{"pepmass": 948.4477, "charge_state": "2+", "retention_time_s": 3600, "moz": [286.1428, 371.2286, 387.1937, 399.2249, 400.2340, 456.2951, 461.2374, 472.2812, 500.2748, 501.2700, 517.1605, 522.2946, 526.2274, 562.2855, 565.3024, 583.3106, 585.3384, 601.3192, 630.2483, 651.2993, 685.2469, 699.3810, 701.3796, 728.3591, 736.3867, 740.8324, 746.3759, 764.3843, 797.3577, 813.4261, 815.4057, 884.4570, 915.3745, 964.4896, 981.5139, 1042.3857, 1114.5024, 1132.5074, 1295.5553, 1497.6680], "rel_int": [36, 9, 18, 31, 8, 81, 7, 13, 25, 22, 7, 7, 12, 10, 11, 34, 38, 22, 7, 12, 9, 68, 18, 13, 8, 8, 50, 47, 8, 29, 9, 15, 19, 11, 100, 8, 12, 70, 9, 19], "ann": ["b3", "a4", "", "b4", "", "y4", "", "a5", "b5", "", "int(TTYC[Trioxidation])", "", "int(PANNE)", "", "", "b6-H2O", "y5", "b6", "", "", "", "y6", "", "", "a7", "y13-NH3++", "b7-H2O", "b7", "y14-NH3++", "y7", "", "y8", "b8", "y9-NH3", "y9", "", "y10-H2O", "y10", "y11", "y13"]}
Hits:
  GEVITTYC[Trioxidation]PANNEPIAR, probability 90%
Elemental formula: C79H126N22O30S; Theoretical neutral mass: 1894.8731 Da; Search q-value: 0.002; Organism: Homo sapiens

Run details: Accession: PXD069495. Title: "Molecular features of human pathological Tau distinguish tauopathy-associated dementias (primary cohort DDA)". The sample was obtained from Homo sapiens. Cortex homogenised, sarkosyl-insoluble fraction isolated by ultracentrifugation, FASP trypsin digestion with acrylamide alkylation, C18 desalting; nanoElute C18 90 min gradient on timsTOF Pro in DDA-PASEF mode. Experimental condition: material: cerebral cortex; clinical group: Alzheimer disease; extract: sarkosyl-insoluble fraction. Protein cleavage by trypsin. Which instrument? timsTOF Pro.